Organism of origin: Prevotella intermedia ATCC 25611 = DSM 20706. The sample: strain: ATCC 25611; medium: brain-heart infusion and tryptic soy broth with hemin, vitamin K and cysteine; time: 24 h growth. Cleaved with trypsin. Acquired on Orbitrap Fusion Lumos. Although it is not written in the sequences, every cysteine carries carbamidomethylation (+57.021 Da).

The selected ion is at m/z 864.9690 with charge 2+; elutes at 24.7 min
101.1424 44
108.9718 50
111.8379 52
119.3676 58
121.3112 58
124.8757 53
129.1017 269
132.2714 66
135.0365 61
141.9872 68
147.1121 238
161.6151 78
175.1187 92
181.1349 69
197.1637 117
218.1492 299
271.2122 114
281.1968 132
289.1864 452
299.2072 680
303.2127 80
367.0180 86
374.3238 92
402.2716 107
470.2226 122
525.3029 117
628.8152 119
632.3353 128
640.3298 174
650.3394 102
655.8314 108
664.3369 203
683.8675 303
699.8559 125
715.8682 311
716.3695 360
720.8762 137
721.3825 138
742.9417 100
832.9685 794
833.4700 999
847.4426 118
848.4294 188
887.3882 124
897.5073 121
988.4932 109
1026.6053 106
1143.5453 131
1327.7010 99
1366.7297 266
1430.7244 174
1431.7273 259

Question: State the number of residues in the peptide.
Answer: A total of 17 residues.

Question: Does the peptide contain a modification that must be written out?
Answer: Yes, this peptide has oxidation on M9.

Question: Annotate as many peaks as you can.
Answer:
147.11  y1+
218.15  y2+
289.19  y3+
402.27  y4+
1430.72  y14+
715.87  y14++
299.21  b3+
525.30  b5+
640.33  b6+
628.82  b12++
664.34  b13++
720.88  b14++
129.10  y1-H2O+
897.51  y10-CH4SO+
1366.73  y14-CH4SO+
683.87  y14-CH4SO++
281.20  b3-H2O+
271.21  a3+
832.97  parent-CH4SO++
470.22  internal-PEDK
716.37  y14++ iso1
721.38  b14++ iso1
833.47  parent-CH4SO++ iso1
1431.73  y14+ iso1

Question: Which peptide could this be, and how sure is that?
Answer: KGIPEDKAM[Oxidation]QAAAIAAK, probability 99%

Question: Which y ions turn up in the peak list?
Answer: y1, y2, y3, y4 and y14.